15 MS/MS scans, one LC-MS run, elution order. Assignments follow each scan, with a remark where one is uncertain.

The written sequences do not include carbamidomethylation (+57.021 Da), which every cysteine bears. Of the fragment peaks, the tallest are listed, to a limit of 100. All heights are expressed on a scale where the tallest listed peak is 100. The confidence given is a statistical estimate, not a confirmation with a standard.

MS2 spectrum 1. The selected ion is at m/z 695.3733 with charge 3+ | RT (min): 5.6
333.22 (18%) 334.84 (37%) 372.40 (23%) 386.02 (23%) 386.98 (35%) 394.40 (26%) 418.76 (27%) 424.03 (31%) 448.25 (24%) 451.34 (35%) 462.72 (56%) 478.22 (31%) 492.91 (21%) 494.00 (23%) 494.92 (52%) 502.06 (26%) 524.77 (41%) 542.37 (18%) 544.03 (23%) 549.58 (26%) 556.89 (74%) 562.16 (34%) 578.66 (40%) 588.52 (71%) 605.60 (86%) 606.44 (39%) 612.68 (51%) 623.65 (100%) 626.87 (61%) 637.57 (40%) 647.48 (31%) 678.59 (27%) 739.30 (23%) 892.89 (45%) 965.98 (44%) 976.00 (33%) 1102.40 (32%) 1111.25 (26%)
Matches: no peptide assigned

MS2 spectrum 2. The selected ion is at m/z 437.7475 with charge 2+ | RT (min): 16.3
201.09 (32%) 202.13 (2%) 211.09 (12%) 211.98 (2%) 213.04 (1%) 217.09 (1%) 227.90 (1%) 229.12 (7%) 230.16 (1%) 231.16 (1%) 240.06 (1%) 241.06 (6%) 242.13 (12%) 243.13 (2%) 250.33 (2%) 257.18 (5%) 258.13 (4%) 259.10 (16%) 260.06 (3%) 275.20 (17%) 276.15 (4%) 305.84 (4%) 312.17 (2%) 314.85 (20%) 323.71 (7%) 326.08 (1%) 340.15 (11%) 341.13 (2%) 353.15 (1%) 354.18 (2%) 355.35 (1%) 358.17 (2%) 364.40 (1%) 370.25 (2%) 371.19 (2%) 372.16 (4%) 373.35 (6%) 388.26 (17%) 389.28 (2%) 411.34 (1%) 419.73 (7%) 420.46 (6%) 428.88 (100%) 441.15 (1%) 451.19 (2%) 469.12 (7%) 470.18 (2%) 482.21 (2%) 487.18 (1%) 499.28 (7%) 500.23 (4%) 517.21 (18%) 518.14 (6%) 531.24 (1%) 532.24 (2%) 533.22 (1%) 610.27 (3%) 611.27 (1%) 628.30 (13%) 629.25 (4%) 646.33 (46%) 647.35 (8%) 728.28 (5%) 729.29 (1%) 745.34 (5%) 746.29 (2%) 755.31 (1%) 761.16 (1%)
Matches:
- EVEELKK, strong, 90%
Peak identities: a2+ 201.09; b2-H2O+ 211.09; b2+ 229.12; y2-H2O+ 257.18; y4++ 259.10; y2+ 275.20; y5-H2O++ 314.85; y5++ 323.71; b3-H2O+ 340.15; b3+ 358.17; y3-NH3+ 371.19; y6++ 373.35; y3+ 388.26; y3+ isotope 389.28; precursor-H2O++ 428.88; b4-H2O+ 469.12; b4-H2O+ isotope 470.18; y4-H2O+ 499.28; y4+ 517.21; y4+ isotope 518.14; y5-H2O+ 628.30; y5+ 646.33; y5+ isotope 647.35; y6+ 745.34; y6+ isotope 746.29

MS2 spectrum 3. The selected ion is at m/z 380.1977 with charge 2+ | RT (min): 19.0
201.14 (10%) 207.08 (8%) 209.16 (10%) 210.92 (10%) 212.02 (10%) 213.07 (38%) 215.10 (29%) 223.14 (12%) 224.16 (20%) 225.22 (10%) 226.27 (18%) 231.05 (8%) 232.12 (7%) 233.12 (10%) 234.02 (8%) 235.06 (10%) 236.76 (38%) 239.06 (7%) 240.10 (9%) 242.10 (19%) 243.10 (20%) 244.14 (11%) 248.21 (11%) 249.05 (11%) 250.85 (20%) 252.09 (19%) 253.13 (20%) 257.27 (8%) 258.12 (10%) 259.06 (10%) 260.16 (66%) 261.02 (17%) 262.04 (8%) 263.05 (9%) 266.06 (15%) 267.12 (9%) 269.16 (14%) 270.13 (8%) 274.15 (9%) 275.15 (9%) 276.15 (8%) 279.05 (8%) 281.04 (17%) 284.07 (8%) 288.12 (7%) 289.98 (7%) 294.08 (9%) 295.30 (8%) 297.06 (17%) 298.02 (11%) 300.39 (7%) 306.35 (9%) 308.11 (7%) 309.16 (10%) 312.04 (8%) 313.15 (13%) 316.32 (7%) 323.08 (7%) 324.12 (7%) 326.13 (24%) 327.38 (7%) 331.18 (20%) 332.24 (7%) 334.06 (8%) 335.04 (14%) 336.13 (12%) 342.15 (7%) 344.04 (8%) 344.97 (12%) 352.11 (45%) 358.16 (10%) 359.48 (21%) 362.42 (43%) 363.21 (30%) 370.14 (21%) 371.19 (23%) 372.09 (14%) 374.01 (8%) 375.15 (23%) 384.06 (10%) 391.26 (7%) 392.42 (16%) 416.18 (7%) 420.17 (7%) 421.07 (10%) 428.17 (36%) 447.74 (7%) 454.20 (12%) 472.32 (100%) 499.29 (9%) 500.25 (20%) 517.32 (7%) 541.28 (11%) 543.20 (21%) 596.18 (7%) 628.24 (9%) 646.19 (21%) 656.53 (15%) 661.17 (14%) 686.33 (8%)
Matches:
- ESAPDLK, weak, 50%
- other, weak, 50%
Peak identities: y4++ 236.76; y2+ or a3+ 260.16; b3+ 288.12; precursor-H2O++ 371.19; y3+ 375.15; y4+ 472.32; b5+ 500.25; y5+ 543.20

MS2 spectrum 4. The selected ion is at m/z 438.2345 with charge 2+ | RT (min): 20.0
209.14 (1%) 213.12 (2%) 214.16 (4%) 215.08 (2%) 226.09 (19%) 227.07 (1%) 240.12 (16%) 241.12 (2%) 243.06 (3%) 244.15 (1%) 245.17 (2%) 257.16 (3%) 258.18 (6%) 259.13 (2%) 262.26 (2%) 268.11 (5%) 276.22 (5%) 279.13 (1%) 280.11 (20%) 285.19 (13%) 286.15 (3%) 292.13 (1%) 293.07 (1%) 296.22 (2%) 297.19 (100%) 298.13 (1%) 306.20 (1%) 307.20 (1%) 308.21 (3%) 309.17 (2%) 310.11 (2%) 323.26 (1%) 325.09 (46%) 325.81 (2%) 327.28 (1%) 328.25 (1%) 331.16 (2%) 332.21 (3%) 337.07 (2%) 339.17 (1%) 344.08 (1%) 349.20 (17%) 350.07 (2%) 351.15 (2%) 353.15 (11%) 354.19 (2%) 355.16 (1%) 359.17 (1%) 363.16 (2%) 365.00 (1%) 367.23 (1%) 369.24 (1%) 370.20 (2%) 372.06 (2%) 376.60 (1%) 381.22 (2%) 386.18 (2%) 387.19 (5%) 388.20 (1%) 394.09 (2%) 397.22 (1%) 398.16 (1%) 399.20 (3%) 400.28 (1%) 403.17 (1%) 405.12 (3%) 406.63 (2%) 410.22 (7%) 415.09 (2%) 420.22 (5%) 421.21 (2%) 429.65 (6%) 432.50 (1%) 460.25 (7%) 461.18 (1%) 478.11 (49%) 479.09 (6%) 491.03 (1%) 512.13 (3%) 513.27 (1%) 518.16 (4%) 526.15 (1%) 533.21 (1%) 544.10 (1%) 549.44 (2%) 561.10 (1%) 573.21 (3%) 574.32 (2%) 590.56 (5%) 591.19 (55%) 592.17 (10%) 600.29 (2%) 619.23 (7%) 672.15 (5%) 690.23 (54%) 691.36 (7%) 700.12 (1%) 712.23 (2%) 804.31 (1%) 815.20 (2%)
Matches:
- ANVLESSR, strong, 95%
Peak identities: a3+ 257.16; b3-NH3+ 268.11; b3+ 285.19; y3+ 349.20; y3+ isotope 350.07; y4+ 478.11; y4+ isotope 479.09; y5-H2O+ 573.21; y5+ 591.19; y5+ isotope 592.17; y6+ 690.23; y6+ isotope 691.36

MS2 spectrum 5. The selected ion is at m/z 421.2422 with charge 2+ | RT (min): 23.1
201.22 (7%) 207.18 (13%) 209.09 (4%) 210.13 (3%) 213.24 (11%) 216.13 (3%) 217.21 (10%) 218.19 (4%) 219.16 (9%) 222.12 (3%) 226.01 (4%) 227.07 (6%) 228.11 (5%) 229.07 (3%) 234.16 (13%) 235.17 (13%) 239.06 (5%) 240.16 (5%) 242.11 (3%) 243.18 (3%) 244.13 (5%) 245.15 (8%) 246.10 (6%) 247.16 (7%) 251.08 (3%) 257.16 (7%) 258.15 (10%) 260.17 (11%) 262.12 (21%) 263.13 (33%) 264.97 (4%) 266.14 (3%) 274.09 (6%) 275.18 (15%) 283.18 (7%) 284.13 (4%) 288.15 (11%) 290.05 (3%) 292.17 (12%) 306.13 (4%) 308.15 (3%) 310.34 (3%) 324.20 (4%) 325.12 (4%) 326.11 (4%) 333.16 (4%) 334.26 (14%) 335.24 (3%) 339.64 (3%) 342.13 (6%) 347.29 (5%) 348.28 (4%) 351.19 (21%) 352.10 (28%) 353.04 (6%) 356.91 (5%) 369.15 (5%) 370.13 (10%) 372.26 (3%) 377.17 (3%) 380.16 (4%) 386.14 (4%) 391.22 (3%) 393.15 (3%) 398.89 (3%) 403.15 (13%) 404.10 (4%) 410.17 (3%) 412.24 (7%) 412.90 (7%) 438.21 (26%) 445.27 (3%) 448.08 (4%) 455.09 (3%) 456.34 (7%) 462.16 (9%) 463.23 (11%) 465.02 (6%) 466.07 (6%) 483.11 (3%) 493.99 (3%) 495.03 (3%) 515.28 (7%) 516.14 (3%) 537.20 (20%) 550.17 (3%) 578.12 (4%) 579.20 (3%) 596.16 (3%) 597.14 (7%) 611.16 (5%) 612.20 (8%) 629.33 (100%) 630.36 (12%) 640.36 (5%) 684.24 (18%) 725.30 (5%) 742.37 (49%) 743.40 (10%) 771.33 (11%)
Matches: unassigned

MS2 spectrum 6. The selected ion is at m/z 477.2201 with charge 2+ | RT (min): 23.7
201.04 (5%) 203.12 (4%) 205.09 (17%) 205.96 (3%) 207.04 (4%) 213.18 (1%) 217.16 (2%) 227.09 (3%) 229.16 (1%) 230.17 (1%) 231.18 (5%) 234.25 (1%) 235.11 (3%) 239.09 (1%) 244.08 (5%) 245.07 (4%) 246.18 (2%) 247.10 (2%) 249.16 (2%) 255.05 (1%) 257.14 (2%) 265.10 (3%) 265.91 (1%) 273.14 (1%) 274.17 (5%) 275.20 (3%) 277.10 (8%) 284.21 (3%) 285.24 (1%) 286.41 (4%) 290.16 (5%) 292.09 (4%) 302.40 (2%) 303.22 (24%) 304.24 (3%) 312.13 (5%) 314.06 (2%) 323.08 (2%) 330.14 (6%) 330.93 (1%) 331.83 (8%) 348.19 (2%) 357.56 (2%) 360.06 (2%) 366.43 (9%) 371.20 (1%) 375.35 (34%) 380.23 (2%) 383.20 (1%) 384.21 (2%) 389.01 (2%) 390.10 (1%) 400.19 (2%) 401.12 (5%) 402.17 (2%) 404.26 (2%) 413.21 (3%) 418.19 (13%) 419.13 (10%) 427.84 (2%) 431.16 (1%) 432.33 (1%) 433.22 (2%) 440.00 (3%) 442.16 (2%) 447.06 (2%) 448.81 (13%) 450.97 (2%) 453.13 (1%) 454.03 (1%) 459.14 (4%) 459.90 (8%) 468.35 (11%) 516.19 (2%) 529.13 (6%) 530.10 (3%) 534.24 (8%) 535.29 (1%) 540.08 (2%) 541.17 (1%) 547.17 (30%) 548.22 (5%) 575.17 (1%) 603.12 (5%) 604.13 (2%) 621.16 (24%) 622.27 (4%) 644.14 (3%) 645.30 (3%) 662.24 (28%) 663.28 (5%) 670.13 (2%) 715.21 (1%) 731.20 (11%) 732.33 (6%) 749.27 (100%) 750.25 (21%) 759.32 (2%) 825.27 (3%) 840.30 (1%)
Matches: unknown

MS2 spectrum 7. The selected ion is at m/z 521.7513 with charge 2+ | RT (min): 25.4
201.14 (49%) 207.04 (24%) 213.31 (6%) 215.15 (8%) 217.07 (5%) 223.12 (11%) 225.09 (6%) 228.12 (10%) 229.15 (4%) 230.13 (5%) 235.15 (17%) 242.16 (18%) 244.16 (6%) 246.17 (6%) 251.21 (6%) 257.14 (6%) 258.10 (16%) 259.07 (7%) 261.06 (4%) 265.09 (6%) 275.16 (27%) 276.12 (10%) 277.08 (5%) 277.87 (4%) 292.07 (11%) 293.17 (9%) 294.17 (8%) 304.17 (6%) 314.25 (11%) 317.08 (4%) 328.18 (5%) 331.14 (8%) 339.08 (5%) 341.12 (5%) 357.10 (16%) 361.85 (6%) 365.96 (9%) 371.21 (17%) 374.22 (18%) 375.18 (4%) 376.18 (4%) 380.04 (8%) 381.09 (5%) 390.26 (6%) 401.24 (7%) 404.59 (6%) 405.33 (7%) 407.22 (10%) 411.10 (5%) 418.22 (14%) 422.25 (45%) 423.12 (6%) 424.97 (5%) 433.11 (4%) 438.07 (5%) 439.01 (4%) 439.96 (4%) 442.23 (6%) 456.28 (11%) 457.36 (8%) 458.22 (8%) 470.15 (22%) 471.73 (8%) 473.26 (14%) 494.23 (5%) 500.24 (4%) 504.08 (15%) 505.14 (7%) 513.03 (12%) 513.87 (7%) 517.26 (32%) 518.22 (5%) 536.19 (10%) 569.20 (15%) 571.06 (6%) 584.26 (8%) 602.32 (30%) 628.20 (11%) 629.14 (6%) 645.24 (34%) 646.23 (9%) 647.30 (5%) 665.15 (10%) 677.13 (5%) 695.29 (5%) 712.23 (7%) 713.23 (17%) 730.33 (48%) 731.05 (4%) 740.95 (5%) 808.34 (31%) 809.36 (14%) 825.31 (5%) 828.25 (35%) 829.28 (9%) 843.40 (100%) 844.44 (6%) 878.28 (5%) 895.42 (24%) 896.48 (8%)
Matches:
- FSYQVNER, strong, 95%
Peak identities: a2+ 207.04; b2-H2O+ 217.07; b2+ 235.15; y2+ 304.17; y3+ 418.22; y4-NH3+ 500.24; precursor-H2O++ 513.03; y4+ 517.26; y4+ isotope 518.22; y5+ 645.24; y5+ isotope 646.23; y6+ 808.34; y6+ isotope 809.36; y7+ 895.42; y7+ isotope 896.48

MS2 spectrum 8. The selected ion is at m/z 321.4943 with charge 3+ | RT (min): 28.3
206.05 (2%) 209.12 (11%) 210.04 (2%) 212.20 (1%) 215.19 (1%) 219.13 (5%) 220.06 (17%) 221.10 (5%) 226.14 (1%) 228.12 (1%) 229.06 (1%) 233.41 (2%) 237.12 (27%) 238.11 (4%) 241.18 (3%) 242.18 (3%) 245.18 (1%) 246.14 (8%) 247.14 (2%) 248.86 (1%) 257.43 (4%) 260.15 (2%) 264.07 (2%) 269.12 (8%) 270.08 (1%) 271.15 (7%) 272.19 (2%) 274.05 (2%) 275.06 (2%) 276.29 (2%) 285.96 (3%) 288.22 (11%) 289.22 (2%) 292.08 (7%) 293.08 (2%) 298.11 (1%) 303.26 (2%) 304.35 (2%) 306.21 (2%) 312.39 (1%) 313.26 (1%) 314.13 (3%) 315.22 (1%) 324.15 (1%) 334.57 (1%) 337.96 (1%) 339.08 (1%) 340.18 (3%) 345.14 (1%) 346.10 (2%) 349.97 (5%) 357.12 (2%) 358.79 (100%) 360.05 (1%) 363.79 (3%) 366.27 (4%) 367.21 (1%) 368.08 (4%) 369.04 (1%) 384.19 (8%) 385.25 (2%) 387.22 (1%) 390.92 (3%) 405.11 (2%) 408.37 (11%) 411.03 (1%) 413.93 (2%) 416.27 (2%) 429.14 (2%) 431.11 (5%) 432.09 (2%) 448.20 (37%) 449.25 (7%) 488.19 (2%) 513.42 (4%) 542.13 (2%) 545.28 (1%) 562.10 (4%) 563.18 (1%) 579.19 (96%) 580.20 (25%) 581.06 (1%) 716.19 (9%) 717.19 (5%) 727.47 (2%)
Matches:
- FVHMCIR, strong, 90%
Peak identities: a2+ 219.13; y2-NH3+ 271.15; y2+ 288.22; y5++ 358.79; b3+ 384.19; b3+ isotope 385.25; y6++ 408.37; y3+ 448.20; y3+ isotope 449.25; y4+ 579.19; y4+ isotope 580.20; y5+ 716.19; y5+ isotope 717.19

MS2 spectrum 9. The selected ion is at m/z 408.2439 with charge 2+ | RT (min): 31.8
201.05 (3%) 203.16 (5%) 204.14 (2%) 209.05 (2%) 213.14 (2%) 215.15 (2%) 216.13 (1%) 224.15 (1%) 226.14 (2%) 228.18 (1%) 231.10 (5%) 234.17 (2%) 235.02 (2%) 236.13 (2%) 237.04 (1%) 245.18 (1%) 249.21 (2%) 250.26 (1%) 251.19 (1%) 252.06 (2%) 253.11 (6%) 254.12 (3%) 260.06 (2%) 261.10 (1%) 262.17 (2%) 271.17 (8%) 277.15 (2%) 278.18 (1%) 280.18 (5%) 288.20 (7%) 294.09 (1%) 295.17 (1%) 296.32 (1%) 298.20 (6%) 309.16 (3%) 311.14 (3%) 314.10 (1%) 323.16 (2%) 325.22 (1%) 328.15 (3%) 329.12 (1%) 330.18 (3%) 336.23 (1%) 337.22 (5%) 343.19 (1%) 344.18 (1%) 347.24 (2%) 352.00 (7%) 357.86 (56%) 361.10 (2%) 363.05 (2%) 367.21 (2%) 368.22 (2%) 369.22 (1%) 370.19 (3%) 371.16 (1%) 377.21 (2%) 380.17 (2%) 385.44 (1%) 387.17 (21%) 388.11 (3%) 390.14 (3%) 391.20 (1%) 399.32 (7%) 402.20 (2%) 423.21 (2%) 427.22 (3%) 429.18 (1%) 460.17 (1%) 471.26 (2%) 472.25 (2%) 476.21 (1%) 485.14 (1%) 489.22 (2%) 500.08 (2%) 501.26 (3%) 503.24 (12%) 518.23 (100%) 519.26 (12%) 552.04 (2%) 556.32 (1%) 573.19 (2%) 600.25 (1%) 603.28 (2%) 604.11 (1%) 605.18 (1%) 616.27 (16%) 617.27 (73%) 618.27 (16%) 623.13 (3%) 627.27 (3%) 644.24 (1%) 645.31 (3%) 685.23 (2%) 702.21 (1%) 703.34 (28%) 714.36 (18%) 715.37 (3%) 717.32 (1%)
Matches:
- TPVMVIR, strong, 90%
Peak identities: b3-H2O+ 280.18; y2+ 288.20; b3+ 298.20; y6++ 357.86; y3-NH3+ 370.19; y3+ 387.17; y3+ isotope 388.11; y4-NH3+ 501.26; y4+ 518.23; y4+ isotope 519.26; y5+ 617.27; y5+ isotope 618.27; y6+ 714.36; y6+ isotope 715.37

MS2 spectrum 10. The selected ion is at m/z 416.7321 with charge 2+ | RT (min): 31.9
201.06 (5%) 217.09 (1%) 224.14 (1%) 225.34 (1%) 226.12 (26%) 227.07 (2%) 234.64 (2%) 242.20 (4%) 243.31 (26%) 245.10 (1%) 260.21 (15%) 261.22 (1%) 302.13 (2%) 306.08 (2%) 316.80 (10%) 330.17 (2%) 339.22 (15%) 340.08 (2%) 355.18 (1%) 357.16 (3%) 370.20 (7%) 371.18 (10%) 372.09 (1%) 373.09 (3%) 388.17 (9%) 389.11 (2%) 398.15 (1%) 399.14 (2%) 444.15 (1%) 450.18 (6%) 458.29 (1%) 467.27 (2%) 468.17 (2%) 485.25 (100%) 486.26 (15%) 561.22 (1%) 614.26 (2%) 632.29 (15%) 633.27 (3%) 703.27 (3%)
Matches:
- EAFPQLK, strong, 90%
Peak identities: b2+ 201.06; y2-H2O+ 242.20; y4++ 243.31; y2+ 260.21; y5++ 316.80; y3-H2O+ 370.20; y3-NH3+ 371.18; y3-NH3+ isotope 372.09; y3+ 388.17; y3+ isotope 389.11; y4-H2O+ 467.27; y4-NH3+ 468.17; y4+ 485.25; y4+ isotope 486.26; y5-H2O+ 614.26; y5+ 632.29; y5+ isotope 633.27; y6+ 703.27

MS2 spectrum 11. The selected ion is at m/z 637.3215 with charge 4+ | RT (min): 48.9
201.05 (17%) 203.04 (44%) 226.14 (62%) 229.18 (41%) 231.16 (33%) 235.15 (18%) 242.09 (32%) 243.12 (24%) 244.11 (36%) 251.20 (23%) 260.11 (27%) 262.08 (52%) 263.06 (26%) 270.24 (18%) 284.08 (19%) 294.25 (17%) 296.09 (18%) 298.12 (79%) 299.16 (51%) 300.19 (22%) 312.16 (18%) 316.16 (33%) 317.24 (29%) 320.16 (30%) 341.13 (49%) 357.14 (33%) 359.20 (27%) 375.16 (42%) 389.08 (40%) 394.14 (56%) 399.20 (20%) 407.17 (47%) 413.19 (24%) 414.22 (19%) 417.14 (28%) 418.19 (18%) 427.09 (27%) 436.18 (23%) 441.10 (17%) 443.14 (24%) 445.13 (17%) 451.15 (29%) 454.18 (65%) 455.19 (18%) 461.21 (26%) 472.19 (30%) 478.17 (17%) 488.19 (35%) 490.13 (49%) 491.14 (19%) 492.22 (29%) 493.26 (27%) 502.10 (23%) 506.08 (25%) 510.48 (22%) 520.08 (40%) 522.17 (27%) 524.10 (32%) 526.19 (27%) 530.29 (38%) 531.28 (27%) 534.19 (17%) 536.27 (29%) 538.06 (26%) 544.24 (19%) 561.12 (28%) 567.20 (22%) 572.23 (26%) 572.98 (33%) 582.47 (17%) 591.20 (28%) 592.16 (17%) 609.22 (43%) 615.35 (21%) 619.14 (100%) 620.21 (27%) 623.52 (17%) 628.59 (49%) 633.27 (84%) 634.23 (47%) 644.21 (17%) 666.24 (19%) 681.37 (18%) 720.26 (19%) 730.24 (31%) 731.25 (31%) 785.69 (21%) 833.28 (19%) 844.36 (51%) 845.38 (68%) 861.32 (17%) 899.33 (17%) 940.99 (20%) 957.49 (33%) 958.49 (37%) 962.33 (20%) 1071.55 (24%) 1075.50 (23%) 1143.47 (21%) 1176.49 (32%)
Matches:
- LAGDPIVYEQVAFPFAKDDAHDK, strong, 95%
Peak identities: b3+ 242.09; y2+ 262.08; b4+ 357.14; y3+ 399.20; b5-H2O+ 436.18; b5+ 454.18; b5+ isotope 455.19; y14+++ 530.29; b6+ or y5-H2O+ 567.20; b7+ 666.24; y12++ 681.37; y13++ 731.25; y8+ 899.33; y16++ 940.99; b9+ 958.49; y10+ 1143.47

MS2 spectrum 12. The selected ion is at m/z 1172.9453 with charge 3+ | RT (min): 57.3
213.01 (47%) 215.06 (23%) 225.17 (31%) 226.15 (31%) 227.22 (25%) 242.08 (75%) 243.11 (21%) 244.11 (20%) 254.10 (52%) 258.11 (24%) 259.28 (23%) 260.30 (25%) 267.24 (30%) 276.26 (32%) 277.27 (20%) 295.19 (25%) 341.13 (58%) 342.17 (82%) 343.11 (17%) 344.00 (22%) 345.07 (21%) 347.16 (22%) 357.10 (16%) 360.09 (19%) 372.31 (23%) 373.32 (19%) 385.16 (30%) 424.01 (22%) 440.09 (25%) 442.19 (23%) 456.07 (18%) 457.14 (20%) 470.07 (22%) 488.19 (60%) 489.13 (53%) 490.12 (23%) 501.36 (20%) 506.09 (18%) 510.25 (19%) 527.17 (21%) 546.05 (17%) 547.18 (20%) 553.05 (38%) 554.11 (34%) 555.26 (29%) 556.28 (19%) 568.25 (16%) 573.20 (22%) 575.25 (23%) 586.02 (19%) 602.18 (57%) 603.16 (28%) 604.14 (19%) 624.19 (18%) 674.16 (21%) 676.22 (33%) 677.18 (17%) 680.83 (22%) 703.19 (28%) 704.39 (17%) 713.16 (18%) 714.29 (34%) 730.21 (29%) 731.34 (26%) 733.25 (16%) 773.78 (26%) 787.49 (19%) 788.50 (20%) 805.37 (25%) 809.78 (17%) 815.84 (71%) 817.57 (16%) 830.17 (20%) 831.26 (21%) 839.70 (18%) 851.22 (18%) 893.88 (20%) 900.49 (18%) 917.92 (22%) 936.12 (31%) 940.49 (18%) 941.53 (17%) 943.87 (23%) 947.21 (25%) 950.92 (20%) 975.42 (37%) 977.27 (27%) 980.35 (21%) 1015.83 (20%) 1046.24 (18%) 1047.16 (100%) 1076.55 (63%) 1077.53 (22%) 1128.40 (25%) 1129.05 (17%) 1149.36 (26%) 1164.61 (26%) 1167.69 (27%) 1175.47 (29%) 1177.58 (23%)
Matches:
- LQPENVQEGYRPVSAFAPGVMGITGIETSDIIK, strong, 90%
Peak identities: b2+ 242.08; y4+ 488.19; y5+ 575.25; y6+ 676.22; y6+ isotope 677.18; y7+ 805.37; y16++ 815.84; b17++ 943.87; y9+ 975.42; y10+ 1076.55; y10+ isotope 1077.53; b22++ 1164.61

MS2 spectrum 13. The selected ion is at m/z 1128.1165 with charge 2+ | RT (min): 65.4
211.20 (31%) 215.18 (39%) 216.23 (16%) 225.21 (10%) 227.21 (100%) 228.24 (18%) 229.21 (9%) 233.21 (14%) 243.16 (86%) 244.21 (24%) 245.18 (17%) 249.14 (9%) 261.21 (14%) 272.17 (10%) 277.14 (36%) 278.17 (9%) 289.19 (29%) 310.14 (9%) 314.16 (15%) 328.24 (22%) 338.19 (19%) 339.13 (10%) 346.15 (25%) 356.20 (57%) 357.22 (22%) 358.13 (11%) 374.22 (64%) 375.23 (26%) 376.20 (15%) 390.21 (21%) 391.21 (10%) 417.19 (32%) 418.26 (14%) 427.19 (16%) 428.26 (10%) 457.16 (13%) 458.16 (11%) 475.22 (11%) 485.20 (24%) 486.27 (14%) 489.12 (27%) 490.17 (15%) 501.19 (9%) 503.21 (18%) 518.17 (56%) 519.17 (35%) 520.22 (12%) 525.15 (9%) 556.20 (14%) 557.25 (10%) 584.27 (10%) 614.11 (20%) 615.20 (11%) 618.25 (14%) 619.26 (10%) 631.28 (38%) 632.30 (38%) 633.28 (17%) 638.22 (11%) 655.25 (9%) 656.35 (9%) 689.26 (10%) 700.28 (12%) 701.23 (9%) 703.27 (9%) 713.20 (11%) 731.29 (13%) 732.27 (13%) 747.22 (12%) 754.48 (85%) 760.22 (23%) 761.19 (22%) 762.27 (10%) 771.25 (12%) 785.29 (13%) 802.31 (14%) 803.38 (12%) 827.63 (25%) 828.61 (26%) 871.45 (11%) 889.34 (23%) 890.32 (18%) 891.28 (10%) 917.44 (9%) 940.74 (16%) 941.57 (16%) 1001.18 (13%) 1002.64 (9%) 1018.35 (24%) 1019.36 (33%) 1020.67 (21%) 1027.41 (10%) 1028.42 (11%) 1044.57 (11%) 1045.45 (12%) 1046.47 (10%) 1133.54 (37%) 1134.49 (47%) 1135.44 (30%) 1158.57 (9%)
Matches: no confident match

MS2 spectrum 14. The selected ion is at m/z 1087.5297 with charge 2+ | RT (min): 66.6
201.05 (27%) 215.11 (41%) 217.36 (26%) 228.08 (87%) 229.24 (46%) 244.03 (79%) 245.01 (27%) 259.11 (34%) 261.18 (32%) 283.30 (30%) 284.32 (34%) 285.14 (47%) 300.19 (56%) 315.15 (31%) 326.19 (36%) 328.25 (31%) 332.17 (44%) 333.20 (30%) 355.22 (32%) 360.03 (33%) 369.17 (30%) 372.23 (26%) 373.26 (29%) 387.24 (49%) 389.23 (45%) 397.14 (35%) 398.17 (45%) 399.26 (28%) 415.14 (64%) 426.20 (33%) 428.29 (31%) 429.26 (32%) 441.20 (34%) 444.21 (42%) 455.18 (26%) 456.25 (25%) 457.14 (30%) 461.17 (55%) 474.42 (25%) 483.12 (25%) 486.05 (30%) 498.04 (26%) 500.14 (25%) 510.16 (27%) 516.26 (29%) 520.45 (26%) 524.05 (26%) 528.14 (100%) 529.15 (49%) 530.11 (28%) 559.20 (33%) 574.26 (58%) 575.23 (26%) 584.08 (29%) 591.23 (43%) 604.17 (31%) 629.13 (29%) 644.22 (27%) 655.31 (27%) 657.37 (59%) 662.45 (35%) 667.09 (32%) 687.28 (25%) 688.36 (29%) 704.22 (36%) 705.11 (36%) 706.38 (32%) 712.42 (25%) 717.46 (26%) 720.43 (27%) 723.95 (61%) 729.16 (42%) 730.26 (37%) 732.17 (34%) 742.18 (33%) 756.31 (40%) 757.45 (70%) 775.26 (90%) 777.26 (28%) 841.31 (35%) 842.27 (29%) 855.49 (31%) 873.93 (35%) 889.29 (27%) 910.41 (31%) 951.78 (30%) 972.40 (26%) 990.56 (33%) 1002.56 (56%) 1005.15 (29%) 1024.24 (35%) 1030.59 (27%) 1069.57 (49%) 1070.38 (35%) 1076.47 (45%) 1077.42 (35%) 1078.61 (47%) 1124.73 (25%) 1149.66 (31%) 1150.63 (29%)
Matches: no reliable match

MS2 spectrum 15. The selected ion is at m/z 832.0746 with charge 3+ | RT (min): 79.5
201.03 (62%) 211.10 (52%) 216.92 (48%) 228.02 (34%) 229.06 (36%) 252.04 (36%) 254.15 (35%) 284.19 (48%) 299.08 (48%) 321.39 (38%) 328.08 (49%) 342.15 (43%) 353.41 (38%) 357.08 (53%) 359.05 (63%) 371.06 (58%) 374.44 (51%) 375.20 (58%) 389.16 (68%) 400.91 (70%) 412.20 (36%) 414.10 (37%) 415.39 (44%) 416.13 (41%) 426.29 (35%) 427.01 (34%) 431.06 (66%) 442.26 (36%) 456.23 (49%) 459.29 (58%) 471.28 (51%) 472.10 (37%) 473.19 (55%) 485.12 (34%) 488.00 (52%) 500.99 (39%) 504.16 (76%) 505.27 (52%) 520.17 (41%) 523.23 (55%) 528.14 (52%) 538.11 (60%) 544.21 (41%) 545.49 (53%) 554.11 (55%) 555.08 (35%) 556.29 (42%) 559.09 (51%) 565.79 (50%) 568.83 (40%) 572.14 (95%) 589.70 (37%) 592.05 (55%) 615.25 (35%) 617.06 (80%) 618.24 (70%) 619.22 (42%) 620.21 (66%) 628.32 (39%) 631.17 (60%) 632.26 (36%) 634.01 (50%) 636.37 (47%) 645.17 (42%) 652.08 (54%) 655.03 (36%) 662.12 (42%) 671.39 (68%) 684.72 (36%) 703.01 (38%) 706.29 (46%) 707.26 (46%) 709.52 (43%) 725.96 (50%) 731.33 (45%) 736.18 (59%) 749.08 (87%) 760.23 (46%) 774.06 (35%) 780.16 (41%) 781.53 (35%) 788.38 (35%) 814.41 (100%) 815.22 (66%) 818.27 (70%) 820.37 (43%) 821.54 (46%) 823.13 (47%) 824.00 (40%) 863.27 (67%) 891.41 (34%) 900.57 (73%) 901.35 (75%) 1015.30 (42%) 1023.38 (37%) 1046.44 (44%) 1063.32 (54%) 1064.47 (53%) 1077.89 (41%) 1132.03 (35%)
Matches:
- VTSQGVDYLAHTRRCPDHEPR, very weak, 30%
- other, moderate, 70%
Peak identities: b2+ 201.03; b4+ 416.13; b5+ 473.19; y4+ 538.11; b6+ 572.14; y10++ 662.12

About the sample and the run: The sample analysed here came from Bacillus subtilis subsp. subtilis NCIB 3610 = ATCC 6051 = DSM 10. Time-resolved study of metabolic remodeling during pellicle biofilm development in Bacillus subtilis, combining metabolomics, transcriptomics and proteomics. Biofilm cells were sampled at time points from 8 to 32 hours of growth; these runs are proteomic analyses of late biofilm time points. Recorded for this sample: strain: NCIB 3610; material: pellicle biofilm cells; time: 32 h. Protein digestion was performed with trypsin. The data were collected using HCD fragmentation. Fragment tolerance: 0.5 m/z.